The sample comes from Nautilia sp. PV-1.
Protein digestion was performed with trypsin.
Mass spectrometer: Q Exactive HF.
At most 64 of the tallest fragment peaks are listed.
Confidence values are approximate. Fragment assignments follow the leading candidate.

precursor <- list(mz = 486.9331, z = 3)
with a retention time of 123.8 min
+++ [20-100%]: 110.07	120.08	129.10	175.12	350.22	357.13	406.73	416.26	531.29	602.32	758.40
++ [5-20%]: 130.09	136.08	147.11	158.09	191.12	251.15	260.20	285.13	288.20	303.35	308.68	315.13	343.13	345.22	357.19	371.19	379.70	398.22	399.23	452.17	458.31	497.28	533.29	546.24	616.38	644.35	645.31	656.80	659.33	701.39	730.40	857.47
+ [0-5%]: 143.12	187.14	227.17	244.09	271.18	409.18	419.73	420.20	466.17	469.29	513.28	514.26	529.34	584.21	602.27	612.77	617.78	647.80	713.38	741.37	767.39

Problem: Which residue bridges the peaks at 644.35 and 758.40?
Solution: The residue matching the gap of 114.05 is asparagine (N), residue mass 114.04.

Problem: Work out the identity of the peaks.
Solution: 175.12: y1+ +R; 288.20: y2+ +I; 416.26: y3+ +Q; 531.29: y4+ +D; 602.32: y5+ +A; 701.39: y6+ +V; 350.22: b3+ +VLH; 497.28: b4+ +F; 644.35: b5+ +F; 758.40: b6+ +N; 379.70: b6++; 857.47: b7+ +V; 158.09: y1-NH3+; 271.18: y2-NH3+; 399.23: y3-NH3+; 513.28: y4-H2O+; 514.26: y4-NH3+; 741.37: b6-NH3+; 371.19: b6-NH3++; 469.29: a4+; 730.40: a6+; 244.09: DQ internal; 251.15: LH internal; 285.13: HF internal; 315.13: ADQ internal; 398.22: LHF internal; 409.18: FFN internal; 546.24: HFFN internal; 110.07: imm(H); 120.08: imm(F)

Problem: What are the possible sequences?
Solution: VLHFFNVADQIR 99%

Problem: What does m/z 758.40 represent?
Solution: Ion b6+ is the peak at m/z 758.40: the first 6 residues (VLHFFN), charge 1+.